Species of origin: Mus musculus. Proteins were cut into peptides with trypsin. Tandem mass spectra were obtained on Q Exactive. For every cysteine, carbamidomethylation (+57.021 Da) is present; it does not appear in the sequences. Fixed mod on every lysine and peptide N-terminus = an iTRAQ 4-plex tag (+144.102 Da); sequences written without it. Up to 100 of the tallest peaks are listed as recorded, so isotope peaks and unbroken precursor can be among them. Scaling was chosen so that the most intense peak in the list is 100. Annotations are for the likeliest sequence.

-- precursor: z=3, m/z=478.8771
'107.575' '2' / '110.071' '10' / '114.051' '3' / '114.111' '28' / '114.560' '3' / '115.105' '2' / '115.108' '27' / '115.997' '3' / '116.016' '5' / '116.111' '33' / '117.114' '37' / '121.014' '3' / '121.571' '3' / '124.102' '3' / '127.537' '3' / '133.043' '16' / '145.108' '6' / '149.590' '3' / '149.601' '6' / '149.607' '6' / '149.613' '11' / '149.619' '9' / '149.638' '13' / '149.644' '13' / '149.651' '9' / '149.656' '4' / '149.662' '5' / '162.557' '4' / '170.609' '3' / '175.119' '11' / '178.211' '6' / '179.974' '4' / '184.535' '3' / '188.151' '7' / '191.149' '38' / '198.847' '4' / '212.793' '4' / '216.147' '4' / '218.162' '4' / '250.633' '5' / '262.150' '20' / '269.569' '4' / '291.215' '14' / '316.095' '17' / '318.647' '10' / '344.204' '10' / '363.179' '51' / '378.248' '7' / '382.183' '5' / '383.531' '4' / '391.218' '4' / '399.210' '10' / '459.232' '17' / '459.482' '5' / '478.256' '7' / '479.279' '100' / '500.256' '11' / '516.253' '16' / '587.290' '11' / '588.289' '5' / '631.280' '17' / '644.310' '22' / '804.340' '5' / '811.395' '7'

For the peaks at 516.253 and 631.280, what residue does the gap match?
Taking the difference yields 115.027, in agreement with aspartate (D), residue mass 115.027.

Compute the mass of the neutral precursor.
1433.609 Da, where the mass equals 3 times (m/z − 1.00728).

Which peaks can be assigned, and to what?
175.119 y1
262.150 y2
399.210 y3
500.256 y4
250.633 y4^2
587.290 y5
644.310 y6
804.340 y7
216.147 b1
344.204 b3
459.232 b4
516.253 b5
631.280 b6
382.183 y3-17
188.151 a1
110.071 imm. H
133.043 imm. C(cam)
145.108 cleaved tag
114.111 reporter
115.105 reporter
115.108 reporter
116.111 reporter
117.114 reporter
588.289 y5 13C

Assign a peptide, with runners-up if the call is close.
AAGDGDCGSTHSR, probability 0.99

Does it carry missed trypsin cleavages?
It has none.